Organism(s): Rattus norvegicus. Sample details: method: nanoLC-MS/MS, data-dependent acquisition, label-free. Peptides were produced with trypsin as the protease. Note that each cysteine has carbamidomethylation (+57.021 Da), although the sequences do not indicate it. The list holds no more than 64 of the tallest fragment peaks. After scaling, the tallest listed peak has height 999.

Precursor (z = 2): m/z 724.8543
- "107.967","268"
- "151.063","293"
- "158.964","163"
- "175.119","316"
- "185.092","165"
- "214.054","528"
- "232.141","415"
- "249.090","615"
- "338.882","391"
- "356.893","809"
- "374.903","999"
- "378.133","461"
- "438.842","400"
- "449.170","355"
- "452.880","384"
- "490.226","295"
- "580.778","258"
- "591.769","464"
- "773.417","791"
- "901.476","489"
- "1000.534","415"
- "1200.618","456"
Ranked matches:
  TM[+15.9949]EAVQGLLEQ[+0.9840]GR (secure, 98%)
Modified residues: oxidation on M2 and deamidation on Q11 | Elemental formula: C59H101N17O23S | Precursor mass error: -2.5 ppm | Cleavages seen: 8 of 12 | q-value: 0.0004
Fragment annotation: 175.12 y1, 185.09 b2-CH4SO, 232.14 y2, 249.09 b2, 378.13 b3, 449.17 b4, 490.23 y4, 773.42 y7, 901.48 y8, 1000.53 y9, 1200.62 y11